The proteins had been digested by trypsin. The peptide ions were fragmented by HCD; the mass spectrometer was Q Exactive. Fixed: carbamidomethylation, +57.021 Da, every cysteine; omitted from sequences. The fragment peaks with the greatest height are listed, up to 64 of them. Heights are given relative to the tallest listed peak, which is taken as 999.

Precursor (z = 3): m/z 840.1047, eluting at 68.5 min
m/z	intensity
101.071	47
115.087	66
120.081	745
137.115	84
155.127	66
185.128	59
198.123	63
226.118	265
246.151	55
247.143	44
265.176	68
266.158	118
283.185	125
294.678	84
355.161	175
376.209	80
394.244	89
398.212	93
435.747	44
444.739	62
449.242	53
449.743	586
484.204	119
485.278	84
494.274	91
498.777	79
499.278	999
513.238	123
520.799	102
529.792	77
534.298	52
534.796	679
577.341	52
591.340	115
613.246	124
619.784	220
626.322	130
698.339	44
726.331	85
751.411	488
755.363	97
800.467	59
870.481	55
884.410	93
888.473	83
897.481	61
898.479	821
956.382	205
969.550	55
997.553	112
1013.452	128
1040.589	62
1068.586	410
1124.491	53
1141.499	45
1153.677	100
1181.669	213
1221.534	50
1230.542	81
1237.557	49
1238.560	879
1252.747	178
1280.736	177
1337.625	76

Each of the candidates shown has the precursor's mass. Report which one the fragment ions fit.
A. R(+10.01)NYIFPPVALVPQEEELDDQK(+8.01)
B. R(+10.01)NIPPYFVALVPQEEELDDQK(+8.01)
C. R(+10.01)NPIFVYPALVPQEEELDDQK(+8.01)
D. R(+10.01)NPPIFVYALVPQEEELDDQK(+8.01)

Choice B, R(+10.01)NIPPYFVALVPQEEELDDQK(+8.01). Count of matched b and y ions: 21 for A, 26 for B, 20 for C and 20 for D.

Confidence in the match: 99%
Annotation:
101.07  Imm-Q
120.08  Imm-F
137.12  y1-H2O
155.13  y1
185.13  internal-AL
198.12  internal-PQ-CO
226.12  internal-PQ
246.15  b4++
247.14  internal-FV
265.18  y2-H2O
266.16  y2-NH3
283.19  y2
294.68  b5++
355.16  internal-PQE
376.21  b6++
394.24  b3
398.21  y3
449.74  b7++
484.20  internal-PQEE
499.28  b8++
513.24  y4
534.80  b9++
591.34  b10++
613.25  internal-PQEEE
619.78  y10++
626.32  y5
726.33  internal-PQEEEL
751.41  b6
755.36  y6
870.48  a7
884.41  y7
898.48  b7
969.55  a8
997.55  b8
1013.45  y8
1040.59  a9
1068.59  b9
1124.49  y9-NH3
1141.50  y9
1153.68  a10
1181.67  b10
1221.53  y10-NH3
1238.56  y10
1252.75  a11
1280.74  b11
1337.63  y11